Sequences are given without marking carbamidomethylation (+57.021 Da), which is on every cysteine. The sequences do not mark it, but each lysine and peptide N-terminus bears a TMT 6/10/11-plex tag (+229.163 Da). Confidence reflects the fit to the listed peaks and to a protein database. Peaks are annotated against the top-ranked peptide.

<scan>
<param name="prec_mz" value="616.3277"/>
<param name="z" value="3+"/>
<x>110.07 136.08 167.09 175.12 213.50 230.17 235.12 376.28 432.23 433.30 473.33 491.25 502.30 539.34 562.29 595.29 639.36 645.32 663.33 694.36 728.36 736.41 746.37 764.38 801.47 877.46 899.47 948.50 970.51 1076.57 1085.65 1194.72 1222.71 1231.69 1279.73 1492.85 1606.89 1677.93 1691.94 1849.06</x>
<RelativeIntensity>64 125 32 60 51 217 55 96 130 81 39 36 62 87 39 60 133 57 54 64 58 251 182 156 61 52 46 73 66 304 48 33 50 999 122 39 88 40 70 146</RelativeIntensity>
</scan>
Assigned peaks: 110.07 -> Imm-H | 136.08 -> Imm-Y | 175.12 -> y1 | 230.17 -> whole tag | 491.25 -> b2 | 502.30 -> y4 | 562.29 -> b3 | 639.36 -> y5 | 645.32 -> b4-18 | 663.33 -> b4 | 736.41 -> y6 | 746.37 -> b5-18 | 764.38 -> b5 | 877.46 -> b6 | 899.47 -> y7 | 948.50 -> b7 | 970.51 -> y8
Suggested sequence: TCATTIAYPHEVVR [99%]
Precursor mass error: +0.1 ppm
Intensity explained: 38%
Bonds covered: 10 of 13
From protein: Solute carrier family 25 member 36 (SLC25A36, Q96CQ1)
Position in protein: 238-251
Organism: Homo sapiens
Measured neutral mass: 1845.961 Da

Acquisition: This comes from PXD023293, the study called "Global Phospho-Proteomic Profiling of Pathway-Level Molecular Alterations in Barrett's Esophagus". Organism of origin: Homo sapiens. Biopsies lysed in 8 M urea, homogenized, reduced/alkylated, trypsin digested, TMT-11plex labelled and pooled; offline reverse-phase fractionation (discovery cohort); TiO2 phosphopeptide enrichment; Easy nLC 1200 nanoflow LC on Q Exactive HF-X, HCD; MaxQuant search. Sample conditions: material: esophageal biopsy; multiplexed: Barrett's esophagus, paired adjacent normal and non-Barrett's control biopsies. Proteolysis was carried out with trypsin. Measurements were performed with Q Exactive HF-X as the instrument. Peaks come from MaxQuant's processed lists, in which most multiply charged fragments are given as 1+.